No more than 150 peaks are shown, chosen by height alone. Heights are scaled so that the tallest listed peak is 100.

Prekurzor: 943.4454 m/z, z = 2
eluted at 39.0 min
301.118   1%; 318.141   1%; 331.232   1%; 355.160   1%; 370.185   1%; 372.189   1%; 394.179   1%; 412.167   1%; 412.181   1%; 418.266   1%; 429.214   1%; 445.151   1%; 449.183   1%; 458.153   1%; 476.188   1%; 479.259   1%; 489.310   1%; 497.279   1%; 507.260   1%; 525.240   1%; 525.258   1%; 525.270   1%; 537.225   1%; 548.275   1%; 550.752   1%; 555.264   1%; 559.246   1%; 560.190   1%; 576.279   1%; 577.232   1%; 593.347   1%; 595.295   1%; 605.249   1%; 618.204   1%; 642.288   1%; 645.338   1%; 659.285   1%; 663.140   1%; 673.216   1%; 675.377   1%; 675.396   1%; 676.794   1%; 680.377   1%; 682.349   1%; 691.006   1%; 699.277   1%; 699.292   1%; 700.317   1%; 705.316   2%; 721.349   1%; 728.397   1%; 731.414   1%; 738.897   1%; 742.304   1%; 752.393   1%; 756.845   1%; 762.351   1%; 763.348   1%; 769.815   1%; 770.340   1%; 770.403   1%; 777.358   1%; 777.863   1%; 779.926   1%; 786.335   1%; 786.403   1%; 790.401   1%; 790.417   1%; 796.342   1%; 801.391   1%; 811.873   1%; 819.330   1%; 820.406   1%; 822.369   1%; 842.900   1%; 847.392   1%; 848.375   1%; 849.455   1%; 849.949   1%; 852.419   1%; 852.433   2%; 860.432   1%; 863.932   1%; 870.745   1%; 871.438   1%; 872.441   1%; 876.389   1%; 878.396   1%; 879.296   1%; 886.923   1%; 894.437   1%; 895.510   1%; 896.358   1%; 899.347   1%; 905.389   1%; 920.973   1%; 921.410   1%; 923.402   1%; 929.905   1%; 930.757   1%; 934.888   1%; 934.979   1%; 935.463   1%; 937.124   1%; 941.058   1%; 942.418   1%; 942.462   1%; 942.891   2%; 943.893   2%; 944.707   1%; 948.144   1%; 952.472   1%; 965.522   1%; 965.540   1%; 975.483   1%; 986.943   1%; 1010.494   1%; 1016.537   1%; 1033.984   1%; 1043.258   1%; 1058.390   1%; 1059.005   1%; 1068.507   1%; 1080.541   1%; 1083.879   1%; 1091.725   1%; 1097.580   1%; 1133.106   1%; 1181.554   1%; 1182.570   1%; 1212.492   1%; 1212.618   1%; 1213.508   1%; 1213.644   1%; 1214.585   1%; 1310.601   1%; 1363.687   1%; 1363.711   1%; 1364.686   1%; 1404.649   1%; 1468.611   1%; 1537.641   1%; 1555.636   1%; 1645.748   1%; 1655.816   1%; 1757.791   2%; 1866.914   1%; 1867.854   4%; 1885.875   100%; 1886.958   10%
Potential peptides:
- KNEGFEGNGYDWASLAK, 90%
Monoisotopic mass: 1884.8642 Da
Matched intensity: 67%
Bond coverage: 13 of 16
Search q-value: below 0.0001
From protein: Immunity protein 51 (D1631_14970, A0A3M7L7Z2)
Organism: Chryseobacterium nematophagum
Order not fixed by the main ion series: G9-Y10, L15-K17
Peak assignments: 331.232 = y3; 355.160 = b3-NH3; 372.189 = b3; 412.181 = b4-NH3; 418.266 = y4; 429.214 = b4; 489.310 = y5; 559.246 = b5-NH3; 576.279 = b5; 675.377 = y6; 699.292 = b12++; 705.316 = b6; 762.351 = b7; 769.815 = b14-NH3++; 790.417 = y7; 822.369 = y15++; 876.389 = b8; 935.463 = y8-H2O; 1010.494 = y9; 1181.554 = y11; 1310.601 = y12; 1468.611 = b13; 1537.641 = b14-H2O; 1555.636 = b14; 1757.791 = y16; 1885.875 = precursor

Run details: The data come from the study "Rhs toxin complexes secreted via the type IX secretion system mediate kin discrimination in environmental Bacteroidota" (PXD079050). The sample was obtained from Chryseobacterium nematophagum. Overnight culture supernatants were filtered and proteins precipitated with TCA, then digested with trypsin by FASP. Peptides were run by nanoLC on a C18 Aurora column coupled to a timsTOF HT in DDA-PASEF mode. Conditions of this sample: material: culture supernatant (secreted proteins); time: overnight culture; extract: TCA precipitation. The proteins underwent trypsin digestion. For these measurements the instrument was timsTOF HT.